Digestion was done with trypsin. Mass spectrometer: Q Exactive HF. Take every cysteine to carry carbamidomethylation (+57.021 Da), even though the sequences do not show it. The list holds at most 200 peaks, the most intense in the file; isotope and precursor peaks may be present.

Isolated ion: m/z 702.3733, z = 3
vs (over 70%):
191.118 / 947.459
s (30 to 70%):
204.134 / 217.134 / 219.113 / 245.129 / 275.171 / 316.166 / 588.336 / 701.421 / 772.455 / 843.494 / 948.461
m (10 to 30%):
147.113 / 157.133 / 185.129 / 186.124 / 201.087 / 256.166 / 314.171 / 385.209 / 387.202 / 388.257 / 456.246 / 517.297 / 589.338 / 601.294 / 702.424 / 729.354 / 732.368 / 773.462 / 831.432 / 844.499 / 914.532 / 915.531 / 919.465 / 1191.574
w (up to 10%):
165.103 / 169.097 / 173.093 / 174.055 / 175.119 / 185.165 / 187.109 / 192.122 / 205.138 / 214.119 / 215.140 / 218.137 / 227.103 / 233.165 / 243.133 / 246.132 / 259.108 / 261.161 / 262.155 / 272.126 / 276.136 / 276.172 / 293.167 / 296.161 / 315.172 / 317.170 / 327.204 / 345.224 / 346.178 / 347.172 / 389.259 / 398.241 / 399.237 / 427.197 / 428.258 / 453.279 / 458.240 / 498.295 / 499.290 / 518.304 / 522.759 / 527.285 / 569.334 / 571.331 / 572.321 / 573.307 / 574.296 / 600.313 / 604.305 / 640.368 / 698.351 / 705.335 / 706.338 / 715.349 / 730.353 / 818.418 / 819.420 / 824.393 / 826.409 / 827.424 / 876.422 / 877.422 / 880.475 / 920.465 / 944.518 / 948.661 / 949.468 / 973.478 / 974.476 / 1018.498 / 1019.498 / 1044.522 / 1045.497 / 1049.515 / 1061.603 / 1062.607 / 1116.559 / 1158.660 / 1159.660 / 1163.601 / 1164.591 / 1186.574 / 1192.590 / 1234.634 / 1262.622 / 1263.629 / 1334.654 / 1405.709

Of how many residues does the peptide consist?
Peptide length = 20 residues.

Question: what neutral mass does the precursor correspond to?
With 1.00728 as the proton mass, (m/z − 1.00728) × 3 = 2104.098 Da.

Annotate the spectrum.
147.11 y1
204.13 y2
275.17 y3
388.26 y4
517.30 y5
588.34 y6
772.46 y8
843.49 y9
914.53 y10
1061.60 y11
1158.66 y12
219.11 b2
347.17 b3
705.34 b6
818.42 b7
947.46 b8
1044.52 b9
522.76 b9(2+)
1191.57 b10
1262.62 b11
186.12 y2-18
187.11 y2-17
499.29 y5-18
191.12 a2
919.47 a8
157.13 AL-28 internal
173.09 AE-28 internal
185.13 AL internal
201.09 AE internal
214.12 AAA internal
215.14 LE-28 internal
217.13 PF-28 internal
227.10 EP internal
243.13 LE internal
245.13 PF internal
256.17 AAL internal
276.14 FQ internal
296.16 LAE-18 internal
314.17 LAE internal
316.17 PFA internal
327.20 AAAL internal
385.21 ALAE internal
387.20 PFAA internal
399.24 RLE internal
458.24 PFAAA internal
192.12 a2 M+1
205.14 y2 M+1
218.14 PF-28 internal M+1
246.13 PF internal M+1
276.17 y3 M+1
315.17 LAE internal M+1
317.17 PFA internal M+1
389.26 y4 M+1
518.30 y5 M+1
589.34 y6 M+1
706.34 b6 M+1
773.46 y8 M+1
819.42 b7 M+1
844.50 y9 M+1
915.53 y10 M+1
920.47 a8 M+1
948.46 b8 M+1
949.47 b8 M+2
1062.61 y11 M+1
1159.66 y12 M+1
1263.63 b11 M+1

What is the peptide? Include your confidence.
- AFQSDRLEPFAAALAELAGK: 99%
Apparently also in the isolation window: FLSPDMEAVTALVQSGDVAR, charge 3, m/z 702.69; its peaks: y1 175.12, b2 261.16, y3 345.22, y6 604.31, y7 732.37, y8 831.43, y9 944.52